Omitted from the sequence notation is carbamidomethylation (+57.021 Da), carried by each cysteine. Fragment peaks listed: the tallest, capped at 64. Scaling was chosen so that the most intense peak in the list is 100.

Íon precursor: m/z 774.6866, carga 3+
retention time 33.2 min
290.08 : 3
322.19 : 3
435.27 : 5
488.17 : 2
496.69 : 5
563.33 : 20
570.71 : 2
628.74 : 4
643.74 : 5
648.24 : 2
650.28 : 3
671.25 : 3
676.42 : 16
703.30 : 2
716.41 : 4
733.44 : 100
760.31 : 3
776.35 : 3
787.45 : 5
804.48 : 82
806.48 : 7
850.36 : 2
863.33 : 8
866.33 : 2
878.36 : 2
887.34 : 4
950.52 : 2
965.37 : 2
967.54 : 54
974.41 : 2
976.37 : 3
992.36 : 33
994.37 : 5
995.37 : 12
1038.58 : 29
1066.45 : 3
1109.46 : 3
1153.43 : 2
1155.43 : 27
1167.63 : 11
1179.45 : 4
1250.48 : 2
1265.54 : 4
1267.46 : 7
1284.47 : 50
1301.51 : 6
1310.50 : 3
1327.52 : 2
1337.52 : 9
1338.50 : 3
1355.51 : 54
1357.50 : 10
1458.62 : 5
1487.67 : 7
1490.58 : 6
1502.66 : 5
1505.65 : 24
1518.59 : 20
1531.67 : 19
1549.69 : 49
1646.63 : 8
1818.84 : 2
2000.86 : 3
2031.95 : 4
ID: unknown

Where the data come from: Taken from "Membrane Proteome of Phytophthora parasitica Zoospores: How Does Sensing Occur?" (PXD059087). The biological source of the sample is Phytophthora nicotianae. Experimental condition: material: zoospore flagella membrane fraction; time: zoospore stage; medium: V8 liquid medium, then 2% water agar for 7 days, zoospores released in water; extract: membrane-enriched (Mem-PER), SDS-PAGE gel band in-gel tryptic digest. Digestion of the proteins employed trypsin. The peptides were measured on timsTOF Pro.